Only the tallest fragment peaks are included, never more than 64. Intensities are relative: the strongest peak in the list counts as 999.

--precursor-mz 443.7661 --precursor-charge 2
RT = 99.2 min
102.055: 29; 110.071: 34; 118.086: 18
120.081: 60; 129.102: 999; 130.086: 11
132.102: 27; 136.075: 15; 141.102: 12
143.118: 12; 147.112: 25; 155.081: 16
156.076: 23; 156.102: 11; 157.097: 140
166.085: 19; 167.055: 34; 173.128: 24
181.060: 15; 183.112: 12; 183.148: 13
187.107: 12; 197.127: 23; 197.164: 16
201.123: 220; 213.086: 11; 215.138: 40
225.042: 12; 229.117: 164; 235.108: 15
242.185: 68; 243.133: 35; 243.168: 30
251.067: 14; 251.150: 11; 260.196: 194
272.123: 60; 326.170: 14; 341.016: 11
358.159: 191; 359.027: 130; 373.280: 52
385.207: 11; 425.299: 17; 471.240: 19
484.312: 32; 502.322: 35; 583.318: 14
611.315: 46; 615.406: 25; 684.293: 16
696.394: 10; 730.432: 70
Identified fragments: y1+ +L 132.102, y2+ +K 260.196, y3+ +I 373.280, y4+ +E 502.322, y5+ +I 615.406, y6+ +D 730.432, b2+ +GV 157.097, b3+ +D 272.123, b4+ +I 385.207, y2-H2O+ 242.185, y2-NH3+ 243.168, y4-H2O+ 484.312, a2+ 129.102, internal DI-CO 201.123, internal IE-CO 215.138, internal DI 229.117, internal IE 243.133, internal DIE 358.159, internal DIEI 471.240, immonium E 102.055
Peptide: GVDIEIKL
Confidence: 99%
Molecular formula: C40H71N9O13
Precursor mass error: +0.6 ppm
Share of listed intensity explained: 77%
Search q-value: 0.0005
Source protein: Small ribosomal subunit protein uS10 (rpsJ, P21471)
Location: 95-102
Observed mass: 885.518 Da
Order taken from the database: G1-V2

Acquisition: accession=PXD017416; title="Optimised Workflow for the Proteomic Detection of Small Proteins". Species sampled: Bacillus subtilis subsp. subtilis str. 168. The sample: strain: 168 trp+; material: cells (intracellular proteins); extract: Lys-C digest; method: Q Exactive, HCD. Fragmentation: HCD.